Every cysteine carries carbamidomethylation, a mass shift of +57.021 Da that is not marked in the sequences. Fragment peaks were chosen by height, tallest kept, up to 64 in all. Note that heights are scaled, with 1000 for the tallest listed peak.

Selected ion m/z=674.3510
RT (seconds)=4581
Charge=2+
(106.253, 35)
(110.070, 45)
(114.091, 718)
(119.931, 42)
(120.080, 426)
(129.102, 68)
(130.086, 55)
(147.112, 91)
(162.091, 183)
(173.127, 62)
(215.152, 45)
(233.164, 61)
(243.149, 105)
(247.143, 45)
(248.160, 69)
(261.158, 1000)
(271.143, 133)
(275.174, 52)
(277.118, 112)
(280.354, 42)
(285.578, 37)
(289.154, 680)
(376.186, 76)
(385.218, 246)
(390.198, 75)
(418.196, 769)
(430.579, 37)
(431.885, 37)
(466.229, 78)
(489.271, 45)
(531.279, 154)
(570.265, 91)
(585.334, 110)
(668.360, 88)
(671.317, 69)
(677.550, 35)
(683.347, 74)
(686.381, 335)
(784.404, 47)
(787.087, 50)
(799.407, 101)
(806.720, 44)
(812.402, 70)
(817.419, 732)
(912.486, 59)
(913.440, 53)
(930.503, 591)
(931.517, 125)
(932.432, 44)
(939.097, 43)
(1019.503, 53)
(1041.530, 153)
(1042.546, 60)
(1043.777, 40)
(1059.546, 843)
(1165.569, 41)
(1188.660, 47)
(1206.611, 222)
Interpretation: (ac)-VFELMTSLHTK [0.99]
PTMs: acetylation on the N-terminus | Chemical formula: C61H98N14O18S | Precursor mass error: -2.2 ppm | Explained intensity: 79% | Bond coverage: 9 of 10 | Source protein: Proteasome activator complex subunit 1 (PSME1, Q06323) | Precursor neutral mass: 1346.687 Da
Peak labels: 110.070 H immonium | 114.091 a_1 | 120.080 F immonium | 129.102 y_1-H2O | 130.086 y_1-NH3 | 147.112 y_1 | 248.160 y_2 | 261.158 a_2 | 271.143 b_2-H2O | 277.118 int(FE) | 289.154 b_2 | 385.218 y_3 | 390.198 a_3 | 418.196 b_3 | 531.279 b_4 | 585.334 y_5 | 686.381 y_6 | 799.407 y_7-H2O | 817.419 y_7 | 912.486 y_8-H2O | 930.503 y_8 | 1041.530 y_9-H2O | 1059.546 y_9 | 1206.611 y_10

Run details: The sample originates from Homo sapiens. Protein cleavage by trypsin. Fragmentation | HCD.